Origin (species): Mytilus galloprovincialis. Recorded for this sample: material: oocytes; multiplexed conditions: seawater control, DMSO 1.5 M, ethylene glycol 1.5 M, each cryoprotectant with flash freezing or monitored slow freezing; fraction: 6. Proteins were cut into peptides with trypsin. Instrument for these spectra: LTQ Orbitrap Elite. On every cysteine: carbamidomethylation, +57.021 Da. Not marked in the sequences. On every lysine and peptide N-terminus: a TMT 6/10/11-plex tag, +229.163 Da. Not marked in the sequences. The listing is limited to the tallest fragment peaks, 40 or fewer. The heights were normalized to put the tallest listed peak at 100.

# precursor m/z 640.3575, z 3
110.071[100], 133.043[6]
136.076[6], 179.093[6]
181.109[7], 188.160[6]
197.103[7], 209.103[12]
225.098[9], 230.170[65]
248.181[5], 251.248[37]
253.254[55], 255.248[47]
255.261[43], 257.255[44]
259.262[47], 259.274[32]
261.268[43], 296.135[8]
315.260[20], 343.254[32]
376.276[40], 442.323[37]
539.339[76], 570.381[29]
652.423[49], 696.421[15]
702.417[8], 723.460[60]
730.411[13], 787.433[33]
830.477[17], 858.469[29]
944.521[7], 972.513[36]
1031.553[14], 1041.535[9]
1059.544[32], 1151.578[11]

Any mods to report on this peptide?
No, none.

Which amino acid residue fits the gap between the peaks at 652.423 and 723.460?
For a gap of 71.037, the match is alanine (A), with residue mass 71.037.

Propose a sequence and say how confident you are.
IVQCGANSHAIYK
ID confidence: very strong, 99%

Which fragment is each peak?
immonium H 110.071, immonium C(cam) 133.043, immonium Y 136.076, int. HA-CO 181.109, int. SH-CO 197.103, int. HA 209.103, int. SH 225.098, intact tag 230.170, int. SHA 296.135, a_1 315.260, b_1 343.254, y_1 376.276, b_2 442.323, y_2 539.339, b_3 570.381, y_3 652.423, a_4 702.417, y_4 723.460, b_4 730.411, b_5 787.433, a_6 830.477, b_6 858.469, a_7 944.521, b_7 972.513, a_8 1031.553, b_8-H2O 1041.535, b_8 1059.544